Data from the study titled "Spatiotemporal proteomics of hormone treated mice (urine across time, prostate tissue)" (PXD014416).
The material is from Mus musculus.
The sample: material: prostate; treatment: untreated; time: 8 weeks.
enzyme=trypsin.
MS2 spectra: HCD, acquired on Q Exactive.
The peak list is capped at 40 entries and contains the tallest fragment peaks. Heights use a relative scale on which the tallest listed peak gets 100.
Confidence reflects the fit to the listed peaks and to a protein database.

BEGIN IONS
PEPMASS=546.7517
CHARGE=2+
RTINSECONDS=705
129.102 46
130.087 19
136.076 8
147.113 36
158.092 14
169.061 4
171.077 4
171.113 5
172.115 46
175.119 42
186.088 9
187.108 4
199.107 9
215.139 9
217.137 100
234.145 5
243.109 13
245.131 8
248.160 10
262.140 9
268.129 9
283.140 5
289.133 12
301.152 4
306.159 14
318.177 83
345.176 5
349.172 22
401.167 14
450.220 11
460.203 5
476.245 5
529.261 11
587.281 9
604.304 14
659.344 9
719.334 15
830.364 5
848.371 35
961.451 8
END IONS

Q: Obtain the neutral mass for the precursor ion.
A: M = (m/z − 1.00728) × 2 = 1091.489 Da.

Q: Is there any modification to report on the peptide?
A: No modification to report.

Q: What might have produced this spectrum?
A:
1) MIEDQNQSK	very strong

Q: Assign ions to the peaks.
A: 147.113 [y1]; 234.145 [y2]; 476.245 [y4]; 604.304 [y5]; 719.334 [y6]; 848.371 [y7]; 961.451 [y8]; 245.131 [b2]; 129.102 [y1-H2O]; 130.087 [y1-NH3]; 345.176 [y3-NH3]; 587.281 [y5-NH3]; 830.364 [y7-H2O]; 217.137 [a2]

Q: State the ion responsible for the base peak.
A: The m/z 217.137 peak is a2, meaning the first 2 residues (MI), charge 1+, minus CO.

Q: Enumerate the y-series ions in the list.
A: y1, y2, y4, y5, y6, y7 and y8.